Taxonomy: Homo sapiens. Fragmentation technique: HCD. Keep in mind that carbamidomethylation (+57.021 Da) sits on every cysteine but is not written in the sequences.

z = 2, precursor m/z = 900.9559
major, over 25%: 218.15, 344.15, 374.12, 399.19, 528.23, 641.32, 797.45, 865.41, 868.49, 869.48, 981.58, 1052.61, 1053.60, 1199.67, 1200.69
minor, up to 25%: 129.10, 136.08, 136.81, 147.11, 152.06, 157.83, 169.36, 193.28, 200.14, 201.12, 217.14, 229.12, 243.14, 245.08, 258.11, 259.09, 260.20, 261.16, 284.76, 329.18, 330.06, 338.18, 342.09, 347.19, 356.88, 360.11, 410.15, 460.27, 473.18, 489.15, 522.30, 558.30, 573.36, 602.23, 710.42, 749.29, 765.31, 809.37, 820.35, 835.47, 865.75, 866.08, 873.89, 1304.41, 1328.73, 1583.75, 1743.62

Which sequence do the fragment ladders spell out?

Taking the precursor at m/z 900.9559 with its charge of 2+, we get a neutral mass of 1799.897 Da.

y-ion ladder, read starting at the C-terminus, from H2O plus a proton (19.018):
y1 147.11: +128.09 = K
y2 218.15: +71.04 = A
y3 347.19: +129.04 = E
y4 460.27: +113.08 = L/I
y5 573.36: +113.09 = L/I
y6 710.42: +137.06 = H
y7 797.45: +87.03 = S
y8 868.49: +71.04 = A
y9 981.58: +113.09 = L/I
y10 1052.61: +71.03 = A
y11 1199.67: +147.06 = F
y12 1328.73: +129.06 = E
The gap from the last y ion to the whole peptide (MH+) is 472.17, which corresponds to an unread stretch

b ladder, read from the N-terminal end, beginning with a proton (1.007):
b2 229.12: +228.11 = a gap (could be D + L/I, or E + V, or M + P, in either order)
b3 344.15: +115.03 = D
b4 473.18: +129.03 = E
b5 602.23: +129.05 = E
b6 749.29: +147.06 = F
b7 820.35: +71.06 = A

Result: [228.11]DEEFALASHLLEAK, incomplete where a mass is shown. L = Leu or Ile.

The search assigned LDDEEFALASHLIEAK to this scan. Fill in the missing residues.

228.11 Da is LD, whose residues add up to 228.111.
Peptide mass: 1799.894 Da (calculated).

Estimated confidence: 99%
Fragment ions:
129.10: y1-H2O
147.11: y1
200.14: y2-H2O
201.12: a2
218.15: y2
229.12: b2
245.08: internal-DE
259.09: internal-EE
329.18: y3-H2O
338.18: internal-SHL
342.09: internal-DDE-H2O
344.15: b3
347.19: y3
360.11: internal-DDE
374.12: internal-DEE
460.27: y4
473.18: b4
489.15: internal-DDEE
573.36: y5
602.23: b5
710.42: y6
749.29: b6
797.45: y7
820.35: b7
868.49: y8
981.58: y9
1052.61: y10
1199.67: y11
1328.73: y12
1583.75: b14